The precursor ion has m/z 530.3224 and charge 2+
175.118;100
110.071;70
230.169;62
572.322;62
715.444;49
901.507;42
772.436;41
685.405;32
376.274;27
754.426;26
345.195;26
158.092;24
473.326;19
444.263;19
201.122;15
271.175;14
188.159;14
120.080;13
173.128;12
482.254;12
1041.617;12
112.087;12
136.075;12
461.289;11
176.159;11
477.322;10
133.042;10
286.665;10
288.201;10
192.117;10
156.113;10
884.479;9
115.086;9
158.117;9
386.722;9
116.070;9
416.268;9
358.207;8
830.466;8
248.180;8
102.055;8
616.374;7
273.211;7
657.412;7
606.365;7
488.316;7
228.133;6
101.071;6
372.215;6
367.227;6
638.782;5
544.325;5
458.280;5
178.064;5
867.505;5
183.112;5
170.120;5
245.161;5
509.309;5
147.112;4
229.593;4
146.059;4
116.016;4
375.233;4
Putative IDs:
* (tmt)-DVQISLR: 99%
Modified residues: a TMT 6/10/11-plex tag on the N-terminus
Calculated monoisotopic mass: 1058.6287 Da
Precursor mass error: +1.5 ppm
Bonds covered: 6 of 6
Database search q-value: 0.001
Protein: tRNA-dihydrouridine(47) synthase [NAD(P)(+)] (NEMVEDRAFT_v1g229208, A7S213)
Protein positions: 157-163
Organism: Nematostella vectensis
Order not shown by the fragments: none
Peak identities: 175.118 (y_1), 230.169 (whole tag), 572.322 (b_3), 715.444 (y_6), 772.436 (b_5), 685.405 (b_4), 754.426 (b_5-H2O), 345.195 (b_1), 158.092 (y_1-NH3), 444.263 (b_2), 201.122 (int IS), 271.175 (y_2-NH3), 173.128 (int IS-CO), 112.087 (R-NH3 immonium), 288.201 (y_2), 416.268 (a_2), 358.207 (y_3-NH3), 616.374 (y_5), 657.412 (a_4), 488.316 (y_4), 228.133 (int VQ), 101.071 (Q immonium), 544.325 (a_3), 867.505 (b_6-H2O), 183.112 (int IS-H2O), 375.233 (y_3)

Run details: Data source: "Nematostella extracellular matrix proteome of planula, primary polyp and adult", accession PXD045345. The sample was prepared from Nematostella vectensis. Conditions of this sample: material: decellularized mesoglea (extracellular matrix). Digested with trypsin. Instrument of acquisition: Q Exactive.